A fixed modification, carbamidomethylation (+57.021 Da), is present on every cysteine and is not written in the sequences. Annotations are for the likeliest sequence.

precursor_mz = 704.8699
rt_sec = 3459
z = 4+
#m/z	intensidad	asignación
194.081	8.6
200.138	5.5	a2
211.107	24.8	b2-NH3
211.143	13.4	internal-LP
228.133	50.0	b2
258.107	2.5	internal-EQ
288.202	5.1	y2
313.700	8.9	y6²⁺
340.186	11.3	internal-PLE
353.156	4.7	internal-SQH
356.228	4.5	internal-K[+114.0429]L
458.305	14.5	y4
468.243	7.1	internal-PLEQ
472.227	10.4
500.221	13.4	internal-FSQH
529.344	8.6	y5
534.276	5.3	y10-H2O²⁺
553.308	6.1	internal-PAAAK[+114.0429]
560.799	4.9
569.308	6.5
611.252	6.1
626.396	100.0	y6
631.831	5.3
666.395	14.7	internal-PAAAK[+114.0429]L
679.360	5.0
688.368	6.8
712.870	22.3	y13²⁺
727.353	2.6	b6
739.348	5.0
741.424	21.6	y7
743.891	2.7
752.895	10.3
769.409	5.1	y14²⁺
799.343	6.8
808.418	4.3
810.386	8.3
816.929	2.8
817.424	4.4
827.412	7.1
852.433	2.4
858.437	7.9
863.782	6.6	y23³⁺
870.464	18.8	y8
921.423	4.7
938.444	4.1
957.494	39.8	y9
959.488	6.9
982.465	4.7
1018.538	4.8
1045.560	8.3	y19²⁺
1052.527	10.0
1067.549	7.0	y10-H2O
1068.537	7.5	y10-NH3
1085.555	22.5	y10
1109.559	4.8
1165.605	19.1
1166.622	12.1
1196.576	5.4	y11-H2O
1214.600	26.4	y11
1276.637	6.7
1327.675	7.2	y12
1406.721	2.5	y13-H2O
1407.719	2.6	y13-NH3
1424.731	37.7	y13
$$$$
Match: VQFSQHPAAAK[+114.0429]LPLEQSEDPAGLIR
Probability: 0.99
Other candidates: none found
Modifications: a diglycine remnant of ubiquitin on K11 | Elemental formula: C124H198N36O39 | Mass error: -4.0 ppm | Matched intensity: 74% | Bond coverage: 14 of 24 | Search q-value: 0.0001 | Source protein: Peptide-N(4)-(N-acetyl-beta-glucosaminyl)asparagine amidase (Ngly1, Q9JI78) | Taxon: Mus musculus | Residues whose order the peaks leave open: V1-Q2, F3-H6, P7-K11, G22-L23, I24-R25

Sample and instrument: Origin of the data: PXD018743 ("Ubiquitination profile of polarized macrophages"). Source organism: Mus musculus. Urea lysis, DTT reduction, iodoacetamide alkylation, trypsin digestion, C18 desalting, K-ε-GG antibody enrichment (PTMScan); nanoLC on 30 cm C18 column, Q Exactive Plus data-dependent top 10, positive mode. Conditions of this sample: material: macrophages; treatment: vehicle (PBS); extract: K-ε-GG ubiquitin remnant peptide enrichment. Digested with trypsin. Acquired with HCD fragmentation.